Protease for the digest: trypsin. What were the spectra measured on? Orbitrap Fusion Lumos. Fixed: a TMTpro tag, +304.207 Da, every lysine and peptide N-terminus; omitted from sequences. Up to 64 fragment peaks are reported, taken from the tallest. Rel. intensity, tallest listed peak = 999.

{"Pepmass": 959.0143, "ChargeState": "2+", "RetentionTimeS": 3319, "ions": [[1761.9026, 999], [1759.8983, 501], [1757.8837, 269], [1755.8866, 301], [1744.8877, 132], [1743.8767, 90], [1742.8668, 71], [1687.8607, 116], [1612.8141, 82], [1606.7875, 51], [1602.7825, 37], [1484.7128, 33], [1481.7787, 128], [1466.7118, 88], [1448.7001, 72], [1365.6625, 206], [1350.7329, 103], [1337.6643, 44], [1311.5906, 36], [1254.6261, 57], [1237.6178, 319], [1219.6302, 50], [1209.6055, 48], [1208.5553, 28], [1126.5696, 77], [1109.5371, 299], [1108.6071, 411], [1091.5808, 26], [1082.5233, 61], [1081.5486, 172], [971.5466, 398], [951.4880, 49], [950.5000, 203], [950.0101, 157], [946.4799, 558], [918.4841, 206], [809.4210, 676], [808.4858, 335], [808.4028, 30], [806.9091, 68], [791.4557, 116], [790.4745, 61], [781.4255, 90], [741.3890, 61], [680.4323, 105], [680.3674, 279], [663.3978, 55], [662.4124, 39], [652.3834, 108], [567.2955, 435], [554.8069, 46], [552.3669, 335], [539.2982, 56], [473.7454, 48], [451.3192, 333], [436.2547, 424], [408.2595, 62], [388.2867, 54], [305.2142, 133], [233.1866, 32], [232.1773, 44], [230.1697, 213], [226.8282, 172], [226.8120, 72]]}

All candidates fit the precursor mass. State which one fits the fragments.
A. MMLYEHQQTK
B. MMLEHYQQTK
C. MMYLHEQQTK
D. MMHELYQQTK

Answer: B
Series b and y, matched ions: 14 for A, 18 for B, 13 for C and 16 for D.

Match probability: 99%
Marked peaks:
| m/z | ion |
|---|---|
| 305.2142 | cleaved tag |
| 408.2595 | a1+ |
| 436.2547 | b1+ |
| 451.3192 | y1+ |
| 473.7454 | b5++ |
| 539.2982 | a2+ |
| 552.3669 | y2+ |
| 554.8069 | y6++ |
| 567.2955 | b2+ |
| 652.3834 | a3+ |
| 662.4124 | y3-H2O+ |
| 663.3978 | y3-NH3+ |
| 680.4323 | y3+ |
| 741.3890 | y9++ |
| 781.4255 | a4+ |
| 790.4745 | y4-H2O+ |
| 791.4557 | y4-NH3+ |
| 808.4858 | y4+ |
| 809.4210 | b4+ |
| 918.4841 | a5+ |
| 946.4799 | b5+ |
| 950.0101 | precursor-H2O++ |
| 950.5000 | precursor-NH3++ |
| 971.5466 | y5+ |
| 1081.5486 | a6+ |
| 1091.5808 | y6-NH3+ |
| 1108.6071 | y6+ |
| 1109.5371 | b6+ |
| 1219.6302 | y7-H2O+ |
| 1337.6643 | a8+ |
| 1350.7329 | y8+ |
| 1365.6625 | b8+ |
| 1448.7001 | b9-H2O+ |
| 1466.7118 | b9+ |
| 1481.7787 | y9+ |